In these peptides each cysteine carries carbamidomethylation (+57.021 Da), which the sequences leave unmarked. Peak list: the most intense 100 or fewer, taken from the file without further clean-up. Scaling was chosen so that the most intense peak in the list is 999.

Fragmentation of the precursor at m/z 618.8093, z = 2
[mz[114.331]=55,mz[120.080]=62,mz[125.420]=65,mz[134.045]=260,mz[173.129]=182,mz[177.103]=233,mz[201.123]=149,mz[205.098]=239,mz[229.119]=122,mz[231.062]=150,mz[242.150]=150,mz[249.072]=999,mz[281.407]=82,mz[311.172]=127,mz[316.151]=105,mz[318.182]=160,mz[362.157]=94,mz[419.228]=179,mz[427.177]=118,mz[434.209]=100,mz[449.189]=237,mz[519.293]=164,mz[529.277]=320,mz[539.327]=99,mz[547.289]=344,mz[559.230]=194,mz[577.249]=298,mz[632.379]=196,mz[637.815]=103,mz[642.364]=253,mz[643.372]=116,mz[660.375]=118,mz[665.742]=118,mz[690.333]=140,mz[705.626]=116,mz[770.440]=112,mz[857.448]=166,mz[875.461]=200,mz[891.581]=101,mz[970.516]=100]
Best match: GFLTGAIQSIDD (confidence 99%)
PTMs: none
Bond coverage: 9 of 11
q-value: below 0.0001
From protein: General stress protein 69 (yhdN3, A0A0D8FR33)
Species: Ferrimicrobium acidiphilum
Precursor neutral mass: 1235.604 Da
Order taken from the database: G1-F2, G5-A6
Peak labels:
* 249.072 = y2
* 547.289 = b6
* 529.277 = b6-18
* 577.249 = y5
* 134.045 = y1
* 642.364 = b7-18
* 205.098 = b2
* 449.189 = y4
* 177.103 = a2
* 875.461 = b9
* 632.379 = a7
* 173.129 = internal-SI-28
* 419.228 = b4
* 857.448 = b9-18
* 519.293 = a6
* 318.182 = b3
* 242.150 = internal-IQ
* 231.062 = y2-18
* 201.123 = internal-SI
* 690.333 = y6
* 229.119 = internal-ID
* 660.375 = b7
* 643.372 = b7-18 isotope
* 316.151 = internal-SID
* 362.157 = y3
* 120.080 = immonium F

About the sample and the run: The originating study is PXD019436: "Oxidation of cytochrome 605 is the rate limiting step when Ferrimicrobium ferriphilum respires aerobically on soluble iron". The sample material stems from Ferrimicrobium acidiphilum DSM 19497. Sample details: strain: DSM 19497; material: cells. Protease used: trypsin. Fragmentation: HCD; instrument: Orbitrap Fusion.